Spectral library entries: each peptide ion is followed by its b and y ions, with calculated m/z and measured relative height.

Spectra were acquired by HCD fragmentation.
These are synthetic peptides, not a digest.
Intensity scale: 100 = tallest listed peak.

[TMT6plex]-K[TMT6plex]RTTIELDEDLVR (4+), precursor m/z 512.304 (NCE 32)
988.495 2 y8
887.012 2 b11 2+
859.452 10 y7
830.470 25 b10 2+
772.956 4 b9 2+
746.368 35 y6
708.435 34 b8 2+
650.921 9 b7 2+
631.341 47 y5
624.700 4 b12 3+
594.379 72 b6 2+
591.677 3 b11 3+
553.982 50 b10 3+
529.858 7 b5 2+
515.640 22 b9 3+
502.298 46 y4
472.626 100 b8 3+
434.283 18 b7 3+
396.589 81 b6 3+
387.271 62 y3
372.268 1 b2 2+
353.574 5 b5 3+
315.880 8 b4 3+
274.187 16 y2
251.653 1 y4 2+
248.515 1 b2 3+
194.139 1 y3 2+
175.119 47 y1

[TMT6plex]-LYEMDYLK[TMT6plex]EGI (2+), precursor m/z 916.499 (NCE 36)
1489.745 15 y10
1326.681 12 y9
1197.639 18 y8
1157.575 24 b7
1066.598 25 y7
1044.491 36 b6
951.571 56 y6
881.428 100 b5
850.952 21 b10 2+
822.441 49 b9 2+
788.508 25 y5
766.401 19 b4
757.920 49 b8 2+
675.424 49 y4
635.360 64 b3
506.318 37 b2
343.254 100 b1

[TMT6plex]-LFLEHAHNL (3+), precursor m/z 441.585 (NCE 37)
940.545 21 b6
869.508 24 b5
732.449 72 b4
603.407 39 b3
596.327 2 b8 2+
591.300 3 y5
539.306 5 b7 2+
490.323 100 b2
470.776 11 b6 2+
454.241 6 y4
435.258 44 b5 2+
383.204 12 y3
343.254 66 b1
296.154 1 y5 2+
246.145 4 y2
132.102 8 y1

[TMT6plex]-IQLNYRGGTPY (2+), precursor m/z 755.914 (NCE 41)
1168.575 50 y10
1040.516 27 y9
927.432 18 y8
861.503 28 b5
813.389 17 y7
698.440 68 b4
665.377 6 b10 2+
650.326 10 y6
616.851 4 b9 2+
584.397 38 b3
566.327 6 b8 2+
509.306 12 b6 2+
471.313 80 b2
380.182 5 y3
343.254 57 b1
279.134 100 y2
182.081 3 y1

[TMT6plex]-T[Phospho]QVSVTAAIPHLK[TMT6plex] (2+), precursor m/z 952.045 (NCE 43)
1067.534 5 b8
836.556 3 y5
723.471 100 y4
638.311 6 b3
626.419 21 y3
489.360 60 y2
411.184 10 b1
376.276 68 y1